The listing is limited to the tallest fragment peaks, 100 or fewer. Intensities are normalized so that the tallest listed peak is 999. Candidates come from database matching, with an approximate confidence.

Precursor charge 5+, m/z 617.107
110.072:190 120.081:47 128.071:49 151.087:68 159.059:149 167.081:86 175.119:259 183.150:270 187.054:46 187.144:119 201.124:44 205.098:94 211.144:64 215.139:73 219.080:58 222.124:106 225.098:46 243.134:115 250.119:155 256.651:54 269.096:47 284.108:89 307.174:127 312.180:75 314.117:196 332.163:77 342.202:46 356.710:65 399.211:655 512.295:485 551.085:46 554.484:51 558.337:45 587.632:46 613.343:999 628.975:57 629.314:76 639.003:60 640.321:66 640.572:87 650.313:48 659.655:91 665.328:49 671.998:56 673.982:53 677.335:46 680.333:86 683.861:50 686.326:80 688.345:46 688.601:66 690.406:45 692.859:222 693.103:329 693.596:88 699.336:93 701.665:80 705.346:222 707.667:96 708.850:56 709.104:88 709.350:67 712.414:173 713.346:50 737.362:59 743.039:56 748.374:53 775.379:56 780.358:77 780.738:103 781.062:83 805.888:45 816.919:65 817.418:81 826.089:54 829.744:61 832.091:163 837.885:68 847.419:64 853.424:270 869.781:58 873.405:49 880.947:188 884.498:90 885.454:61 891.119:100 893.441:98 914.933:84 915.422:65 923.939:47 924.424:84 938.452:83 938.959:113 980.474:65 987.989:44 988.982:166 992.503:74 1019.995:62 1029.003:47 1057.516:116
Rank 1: [Acetyl]-VGMPIAMLLHTDGAHERPGGDATVTISHR
Certainty: probable, 90%
Modified residues: acetylation on the N-terminus
Molecular formula: C131H213N41O41S2
Theoretical neutral mass: 3080.5284 Da
Intensity explained: 48%
Cleavages seen: 15 of 28
Protein match: Bifunctional methylenetetrahydrofolate dehydrogenase/cyclohydrolase, mitochondrial (MTHFD2, P13995)
Observed mass: 3080.499 Da
Stretches of unproven order: V1-M7, G13-A14, H15-E16, R17-D21, A22-T23
Fragment assignments: [(175.12, "y1"), (312.18, "y2"), (399.21, "y3"), (512.30, "y4"), (256.65, "y4²⁺"), (613.34, "y5"), (307.17, "y5²⁺"), (712.41, "y6"), (356.71, "y6²⁺"), (884.50, "y8"), (683.86, "y13²⁺"), (816.92, "y15²⁺"), (880.95, "y17²⁺"), (587.63, "y17³⁺"), (938.45, "y18²⁺"), (988.98, "y19²⁺"), (659.66, "y19³⁺"), (1057.52, "y20²⁺"), (705.35, "y20³⁺"), (743.04, "y21³⁺"), (780.74, "y22³⁺"), (980.47, "y19-NH3²⁺"), (183.15, "PI-CO internal"), (187.14, "TI-CO internal"), (201.12, "TV internal"), (211.14, "PI internal"), (215.14, "TI internal"), (225.10, "SH internal"), (110.07, "H immonium"), (817.42, "y15²⁺ isotope"), (938.96, "y18²⁺ isotope")]

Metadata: The origin of the sample is Homo sapiens. Spectra were acquired by HCD fragmentation.